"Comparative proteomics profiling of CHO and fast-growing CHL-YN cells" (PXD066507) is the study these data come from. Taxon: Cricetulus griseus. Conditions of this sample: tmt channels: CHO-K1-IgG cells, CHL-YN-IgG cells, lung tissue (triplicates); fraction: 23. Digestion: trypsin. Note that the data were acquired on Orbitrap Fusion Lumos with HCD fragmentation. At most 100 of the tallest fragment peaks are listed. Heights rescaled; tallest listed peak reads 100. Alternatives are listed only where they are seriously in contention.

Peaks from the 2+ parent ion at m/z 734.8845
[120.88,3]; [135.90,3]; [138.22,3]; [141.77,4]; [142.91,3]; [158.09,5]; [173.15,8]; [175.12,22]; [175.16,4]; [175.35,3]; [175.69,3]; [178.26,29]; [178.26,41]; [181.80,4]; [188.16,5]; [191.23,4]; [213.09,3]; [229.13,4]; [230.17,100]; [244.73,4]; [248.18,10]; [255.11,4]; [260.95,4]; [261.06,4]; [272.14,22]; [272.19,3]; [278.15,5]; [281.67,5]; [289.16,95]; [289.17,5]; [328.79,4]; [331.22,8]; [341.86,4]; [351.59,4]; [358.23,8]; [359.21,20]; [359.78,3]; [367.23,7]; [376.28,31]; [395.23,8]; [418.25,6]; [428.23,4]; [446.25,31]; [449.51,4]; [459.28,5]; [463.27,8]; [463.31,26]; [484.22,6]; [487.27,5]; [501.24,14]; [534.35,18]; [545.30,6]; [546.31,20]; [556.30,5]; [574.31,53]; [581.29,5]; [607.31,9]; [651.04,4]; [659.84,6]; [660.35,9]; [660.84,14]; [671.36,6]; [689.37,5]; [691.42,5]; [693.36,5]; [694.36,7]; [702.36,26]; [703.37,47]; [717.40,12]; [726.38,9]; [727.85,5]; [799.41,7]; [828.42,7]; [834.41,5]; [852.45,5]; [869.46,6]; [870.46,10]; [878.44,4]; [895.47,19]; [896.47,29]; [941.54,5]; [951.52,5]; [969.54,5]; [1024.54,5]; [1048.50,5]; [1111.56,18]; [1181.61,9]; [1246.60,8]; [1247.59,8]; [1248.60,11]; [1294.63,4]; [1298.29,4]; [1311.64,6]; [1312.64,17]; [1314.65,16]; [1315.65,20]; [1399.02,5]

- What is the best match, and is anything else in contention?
  [+229.1629]-ESQPPTVPDNR, very strong

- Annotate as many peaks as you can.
  y1: 175.12
y2: 289.16
y4: 501.24
y8: 895.47
b1: 359.21
b2: 446.25
b3: 574.31
b4: 671.36
b6: 869.46
y1-NH3: 158.09
y2-NH3: 272.14
y4-NH3: 484.22
y8-NH3: 878.44
b2-H2O: 428.23
b3-H2O: 556.30
a1: 331.22
a2: 418.25
a3: 546.31
int. PPTV: 395.23
int. PPTVPD: 607.31
intact tag: 230.17

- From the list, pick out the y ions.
  y1, y2, y4 and y8.